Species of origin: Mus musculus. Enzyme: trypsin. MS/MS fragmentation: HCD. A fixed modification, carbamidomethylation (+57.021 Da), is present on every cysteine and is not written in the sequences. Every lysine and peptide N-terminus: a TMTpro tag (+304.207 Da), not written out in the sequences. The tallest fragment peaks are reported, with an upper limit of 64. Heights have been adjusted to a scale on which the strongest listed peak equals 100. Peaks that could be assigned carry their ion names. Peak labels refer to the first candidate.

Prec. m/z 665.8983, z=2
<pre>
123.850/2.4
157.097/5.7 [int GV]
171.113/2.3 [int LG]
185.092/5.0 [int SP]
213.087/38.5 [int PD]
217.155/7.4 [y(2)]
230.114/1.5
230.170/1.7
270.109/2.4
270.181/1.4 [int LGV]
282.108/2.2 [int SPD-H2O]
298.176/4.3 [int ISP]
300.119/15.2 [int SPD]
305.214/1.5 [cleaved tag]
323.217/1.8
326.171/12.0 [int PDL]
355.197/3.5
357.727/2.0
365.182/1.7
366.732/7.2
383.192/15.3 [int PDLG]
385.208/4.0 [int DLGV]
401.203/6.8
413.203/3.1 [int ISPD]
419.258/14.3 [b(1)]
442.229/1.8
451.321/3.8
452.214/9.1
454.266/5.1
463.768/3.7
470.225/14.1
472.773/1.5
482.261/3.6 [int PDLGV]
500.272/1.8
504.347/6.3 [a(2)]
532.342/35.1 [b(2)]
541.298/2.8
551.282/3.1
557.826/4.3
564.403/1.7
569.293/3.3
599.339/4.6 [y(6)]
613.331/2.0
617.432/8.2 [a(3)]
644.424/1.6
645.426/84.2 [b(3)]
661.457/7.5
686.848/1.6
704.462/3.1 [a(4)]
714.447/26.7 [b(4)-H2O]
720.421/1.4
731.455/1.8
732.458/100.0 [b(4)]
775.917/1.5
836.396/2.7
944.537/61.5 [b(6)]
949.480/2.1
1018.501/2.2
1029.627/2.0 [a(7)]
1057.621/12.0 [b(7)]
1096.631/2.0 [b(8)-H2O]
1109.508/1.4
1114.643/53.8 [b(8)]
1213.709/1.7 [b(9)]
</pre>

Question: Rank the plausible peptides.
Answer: NLISPDLGVV (prob. 99%)

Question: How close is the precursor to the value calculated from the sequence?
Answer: m/z calculated: 665.8987. Resulting error: -0.6 ppm.

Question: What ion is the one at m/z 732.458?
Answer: Peak at m/z 732.458, assigned b(4): the first 4 residues (NLIS), charge 1+.